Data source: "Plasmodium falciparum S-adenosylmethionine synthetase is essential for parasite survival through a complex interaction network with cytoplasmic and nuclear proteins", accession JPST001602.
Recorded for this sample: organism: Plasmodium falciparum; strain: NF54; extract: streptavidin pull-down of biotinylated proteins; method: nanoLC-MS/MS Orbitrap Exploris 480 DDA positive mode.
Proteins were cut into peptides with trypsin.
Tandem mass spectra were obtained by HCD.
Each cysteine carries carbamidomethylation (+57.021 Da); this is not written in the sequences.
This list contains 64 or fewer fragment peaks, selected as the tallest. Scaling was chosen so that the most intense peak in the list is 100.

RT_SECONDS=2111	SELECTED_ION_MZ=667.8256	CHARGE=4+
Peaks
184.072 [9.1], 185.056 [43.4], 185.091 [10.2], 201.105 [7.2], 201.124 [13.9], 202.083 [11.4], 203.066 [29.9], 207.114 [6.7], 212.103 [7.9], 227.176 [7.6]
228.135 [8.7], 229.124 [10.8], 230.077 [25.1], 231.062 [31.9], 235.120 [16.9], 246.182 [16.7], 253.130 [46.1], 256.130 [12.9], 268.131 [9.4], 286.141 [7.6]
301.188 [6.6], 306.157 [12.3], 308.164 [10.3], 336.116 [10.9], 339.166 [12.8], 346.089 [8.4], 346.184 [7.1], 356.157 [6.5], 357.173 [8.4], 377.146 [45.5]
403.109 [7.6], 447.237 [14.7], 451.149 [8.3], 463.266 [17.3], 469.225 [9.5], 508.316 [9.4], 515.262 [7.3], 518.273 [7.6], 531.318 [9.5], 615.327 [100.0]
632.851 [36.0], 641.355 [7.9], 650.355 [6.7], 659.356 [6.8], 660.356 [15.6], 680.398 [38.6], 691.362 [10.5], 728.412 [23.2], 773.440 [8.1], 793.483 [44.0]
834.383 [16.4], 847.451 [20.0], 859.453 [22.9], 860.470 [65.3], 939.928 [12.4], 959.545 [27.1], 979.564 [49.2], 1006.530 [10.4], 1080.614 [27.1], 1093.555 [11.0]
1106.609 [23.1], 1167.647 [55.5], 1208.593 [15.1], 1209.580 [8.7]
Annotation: y2 +PH (253.130), y4 +PI (463.266), y6 +PM (691.362), y6^2 (346.184), b14^2 (834.383), b16^2 +PN (939.928), y2-H2O (235.120), a2 (201.124)
Match: IDVSHYDIESLEHEPNVPMPIPH - 0.60; alternatively something unlisted - 0.40